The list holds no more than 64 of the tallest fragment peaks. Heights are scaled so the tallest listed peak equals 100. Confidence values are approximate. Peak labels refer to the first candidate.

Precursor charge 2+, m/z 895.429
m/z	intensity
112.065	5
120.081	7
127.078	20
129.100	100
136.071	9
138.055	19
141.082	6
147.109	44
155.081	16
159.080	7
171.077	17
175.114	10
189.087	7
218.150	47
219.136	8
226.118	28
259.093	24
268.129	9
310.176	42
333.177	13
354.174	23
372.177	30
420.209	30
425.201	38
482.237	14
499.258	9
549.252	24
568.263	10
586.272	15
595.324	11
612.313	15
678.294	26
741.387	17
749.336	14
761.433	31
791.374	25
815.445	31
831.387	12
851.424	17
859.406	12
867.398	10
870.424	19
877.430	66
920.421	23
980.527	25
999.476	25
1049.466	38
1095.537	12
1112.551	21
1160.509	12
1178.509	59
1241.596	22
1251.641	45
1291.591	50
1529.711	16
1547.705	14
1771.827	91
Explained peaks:
  218.15 y2
  333.18 y3
  420.21 y4
  549.25 y5
  678.29 y6
  791.37 y7
  920.42 y8
  1049.47 y9
  1178.51 y10
  1291.59 y11
  1547.71 y13
  831.39 y14++
  499.26 b4
  741.39 b6
  870.42 b7
  999.48 b8
  1112.55 b9
  1241.60 b10
  1160.51 y10-H2O
  1529.71 y13-H2O
  226.12 b2-NH3
  354.17 b3-NH3
  482.24 b4-NH3
  595.32 b5-NH3
  1095.54 b9-NH3
  259.09 internal-EE
  372.18 internal-LEE
First choice: KNQQLEEELEESDAK
Certainty: 99%
PTMs: none | Explained intensity: 46% | Cleavages seen: 12 of 14 | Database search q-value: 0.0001 | Observed mass: 1788.843 Da | Order taken from the database: A14-K15

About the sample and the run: Protease: trypsin.